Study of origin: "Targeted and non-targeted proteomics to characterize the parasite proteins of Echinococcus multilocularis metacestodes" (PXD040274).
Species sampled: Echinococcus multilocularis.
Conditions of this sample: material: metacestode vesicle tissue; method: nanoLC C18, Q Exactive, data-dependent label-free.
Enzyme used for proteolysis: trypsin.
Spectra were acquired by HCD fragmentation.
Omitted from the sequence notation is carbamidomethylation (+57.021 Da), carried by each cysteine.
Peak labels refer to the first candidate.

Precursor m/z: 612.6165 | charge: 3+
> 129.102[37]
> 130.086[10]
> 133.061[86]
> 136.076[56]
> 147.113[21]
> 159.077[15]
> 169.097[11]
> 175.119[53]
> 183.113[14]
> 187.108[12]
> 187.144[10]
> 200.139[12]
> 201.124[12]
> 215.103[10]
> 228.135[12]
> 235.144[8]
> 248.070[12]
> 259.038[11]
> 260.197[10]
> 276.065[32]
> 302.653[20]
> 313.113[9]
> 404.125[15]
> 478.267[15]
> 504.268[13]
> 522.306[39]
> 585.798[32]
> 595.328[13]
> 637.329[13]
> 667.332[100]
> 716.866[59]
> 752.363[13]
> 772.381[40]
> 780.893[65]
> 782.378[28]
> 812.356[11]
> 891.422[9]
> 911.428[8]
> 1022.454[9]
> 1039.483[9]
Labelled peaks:
y1 175.12
y4 522.31
y5 637.33
y6 752.36
y8++ 504.27
y9++ 585.80
y10++ 667.33
y11++ 716.87
y12++ 780.89
b2 276.07
b3 404.13
y7-NH3 891.42
y12-NH3++ 772.38
a2 248.07
int QV-CO 200.14
int QV 228.14
immonium Y 136.08
Top hit: DCQVYYVRDDYIAR
Confidence in the match: 0.99
Alternative assignments: nothing close
Modifications: only the fixed ones | Molecular formula: C80H118N22O26S | Precursor mass error: -1.7 ppm | Explained intensity: 60% | Backbone bonds with an ion: 9 of 13 | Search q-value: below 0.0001 | Taxon: Echinococcus multilocularis | Residues whose order the peaks leave open: D1-C2, V7-R8, Y11-A13